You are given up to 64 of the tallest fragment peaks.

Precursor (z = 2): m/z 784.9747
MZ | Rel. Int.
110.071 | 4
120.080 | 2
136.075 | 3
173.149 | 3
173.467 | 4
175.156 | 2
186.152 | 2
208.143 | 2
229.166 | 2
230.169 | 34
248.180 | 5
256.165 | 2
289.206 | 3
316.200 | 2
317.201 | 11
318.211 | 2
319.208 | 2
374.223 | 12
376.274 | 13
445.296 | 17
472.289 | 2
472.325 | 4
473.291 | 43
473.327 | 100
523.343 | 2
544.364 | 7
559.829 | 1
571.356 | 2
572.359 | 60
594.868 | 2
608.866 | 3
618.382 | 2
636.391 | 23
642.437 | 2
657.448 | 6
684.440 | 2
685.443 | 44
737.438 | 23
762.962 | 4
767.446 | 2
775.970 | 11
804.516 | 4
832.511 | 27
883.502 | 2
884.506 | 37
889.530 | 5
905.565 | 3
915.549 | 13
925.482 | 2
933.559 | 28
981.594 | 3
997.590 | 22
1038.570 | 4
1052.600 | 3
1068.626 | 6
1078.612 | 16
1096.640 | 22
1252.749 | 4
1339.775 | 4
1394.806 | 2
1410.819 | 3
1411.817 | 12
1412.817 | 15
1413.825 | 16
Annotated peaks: imm. F at 120.08 | imm. Y at 136.08 | whole tag at 230.17 | internal GVV at 256.17 | a1 at 289.21 | b1 at 317.20 | b2 at 374.22 | y1 at 376.27 | a3 at 445.30 | b3 at 473.29 | y2 at 473.33 | a4 at 544.36 | b4 at 572.36 | y3-H2O at 618.38 | y3 at 636.39 | a5 at 657.45 | b5 at 685.44 | y4 at 737.44 | parent-H2O++ at 775.97 | a6 at 804.52 | b6 at 832.51 | y5 at 884.51 | a7 at 905.57 | b7-H2O at 915.55 | b7 at 933.56 | y6 at 997.59 | b8-H2O at 1078.61 | y9 at 1252.75
Call: (+229.16)-SGVVIFTYPK(+229.16)
Confidence: 99%
Not ruled out: none found
Mods: a TMT 6/10/11-plex tag on the N-terminus and a TMT 6/10/11-plex tag on K10
Chemical formula: C70[13C]8H123N13[15N]2O18
Monoisotopic mass: 1567.9380 Da
Matched intensity: 79%
Cleavages seen: 9 of 9
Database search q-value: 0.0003
Protein: thioredoxin-dependent peroxiredoxin (CTHT_0063520, G0SEF1)
Protein positions: 99-108
Organism: Chaetomium thermophilum
Observed mass: 1567.935 Da
Order not shown by the fragments: none

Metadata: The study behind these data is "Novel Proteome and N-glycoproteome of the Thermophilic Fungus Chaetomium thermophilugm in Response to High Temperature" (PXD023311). The sample was prepared from Thermochaetoides thermophila. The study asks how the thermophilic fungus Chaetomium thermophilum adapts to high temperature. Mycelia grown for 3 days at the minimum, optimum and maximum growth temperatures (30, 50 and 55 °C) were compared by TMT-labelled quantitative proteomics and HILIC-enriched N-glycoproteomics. Conditions of this sample: strain: CGMCC 3.17990; material: mycelium; medium: CCM medium; time: 3 days growth; temperature: 30, 50 and 55 °C mixed in one TMT set; fraction: 11. Proteins were proteolysed with trypsin. Instrument and fragmentation method: Q Exactive Plus, HCD.